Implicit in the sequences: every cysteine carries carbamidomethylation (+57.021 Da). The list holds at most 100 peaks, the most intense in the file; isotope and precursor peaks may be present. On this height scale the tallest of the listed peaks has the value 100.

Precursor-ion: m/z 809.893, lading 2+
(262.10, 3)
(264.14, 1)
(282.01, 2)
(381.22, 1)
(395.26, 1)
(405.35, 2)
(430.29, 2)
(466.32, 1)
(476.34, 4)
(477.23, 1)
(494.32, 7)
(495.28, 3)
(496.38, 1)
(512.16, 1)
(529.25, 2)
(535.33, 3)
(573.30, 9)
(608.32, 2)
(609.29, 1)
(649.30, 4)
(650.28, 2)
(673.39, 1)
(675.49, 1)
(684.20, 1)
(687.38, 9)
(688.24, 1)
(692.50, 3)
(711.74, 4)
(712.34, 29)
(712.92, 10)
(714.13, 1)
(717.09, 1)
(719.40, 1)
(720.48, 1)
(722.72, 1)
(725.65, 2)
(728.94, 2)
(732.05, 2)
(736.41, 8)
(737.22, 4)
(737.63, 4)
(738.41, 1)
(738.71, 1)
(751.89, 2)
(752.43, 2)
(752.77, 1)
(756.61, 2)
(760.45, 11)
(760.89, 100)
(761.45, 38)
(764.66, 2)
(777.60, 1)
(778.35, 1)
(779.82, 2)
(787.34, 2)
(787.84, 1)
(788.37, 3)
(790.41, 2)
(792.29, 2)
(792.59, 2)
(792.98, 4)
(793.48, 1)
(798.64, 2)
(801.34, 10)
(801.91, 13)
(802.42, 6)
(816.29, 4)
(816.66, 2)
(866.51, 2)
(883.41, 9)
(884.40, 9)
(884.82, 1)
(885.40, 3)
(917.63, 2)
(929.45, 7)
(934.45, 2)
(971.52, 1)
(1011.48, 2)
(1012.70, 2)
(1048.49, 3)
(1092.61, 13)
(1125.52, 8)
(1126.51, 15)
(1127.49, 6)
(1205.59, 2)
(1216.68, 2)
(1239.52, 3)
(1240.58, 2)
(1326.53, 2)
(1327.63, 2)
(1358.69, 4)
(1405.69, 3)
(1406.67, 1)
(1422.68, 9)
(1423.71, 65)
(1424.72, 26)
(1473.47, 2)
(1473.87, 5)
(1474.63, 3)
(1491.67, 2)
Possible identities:
1. VPPSINQFSNCLDK, probable
Modifications: only the fixed ones | Chemical formula: C70H111N19O23S | Calculated monoisotopic mass: 1617.7821 Da | Share of listed intensity explained: 19% | Cleavages seen: 8 of 13 | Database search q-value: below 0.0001 | Protein: 60S ribosomal protein L7a (AB1Y20_004130, A0AB34J8A0) | Position in protein: 79-92 | Organism: Prymnesium parvum | Measured neutral mass: 1617.771 Da | Residues whose order the peaks leave open: P3-I5, F8-S9, C11-L12, D13-K14
Annotated peaks:
* 262.10 = y(2)
* 535.33 = y(4)
* 649.30 = y(5)
* 883.41 = y(7)
* 1011.48 = y(8)
* 1125.52 = y(9)
* 1422.68 = y(12)
* 712.34 = y(12)++
* 760.45 = y(13)++
* 494.32 = b(5)
* 608.32 = b(6)
* 1405.69 = y(12)-NH3
* 476.34 = b(5)-H2O
* 736.41 = b(7) or y(6)
* 477.23 = b(5)-H2O isotope
* 495.28 = b(5) isotope
* 609.29 = b(6) isotope
* 1406.67 = y(12)-NH3 isotope

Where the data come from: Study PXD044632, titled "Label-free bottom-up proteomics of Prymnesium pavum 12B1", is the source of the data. Sampled organism(s): Prymnesium parvum. Conditions of this sample: strain: 12B1; material: lyophilized cell pellet; extract: tryptic peptides (urea/SDS lysate). Protease for the digest: trypsin. The spectra come from Orbitrap Fusion, and fragmentation was by CID. Expect fragment mass errors of up to 0.5 m/z.